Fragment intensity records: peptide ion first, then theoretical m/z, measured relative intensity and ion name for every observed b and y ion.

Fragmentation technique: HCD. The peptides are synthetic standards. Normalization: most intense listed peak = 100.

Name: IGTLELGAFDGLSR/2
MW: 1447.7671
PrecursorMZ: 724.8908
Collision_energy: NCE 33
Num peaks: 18
171.113 8 b2
175.119 5 y1
262.151 4 y2
272.160 26 b3
383.198 11 y7++
385.245 4 b4
432.257 37 y4
514.287 9 b5
547.283 9 y5
627.371 2 b6
694.352 19 y6
765.389 19 y7
822.410 100 y8
935.495 63 y9
1064.537 44 y10
1177.621 10 y11
1278.669 2 y12
1335.690 8 y13

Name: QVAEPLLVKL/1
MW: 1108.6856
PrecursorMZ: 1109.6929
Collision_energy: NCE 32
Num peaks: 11
228.134 19 b2
260.197 24 y2
299.171 13 b3
359.265 17 y3
428.214 42 b4
472.349 11 y4
638.351 30 b6
682.486 100 y6
751.435 57 b7
850.503 40 b8
882.566 12 y8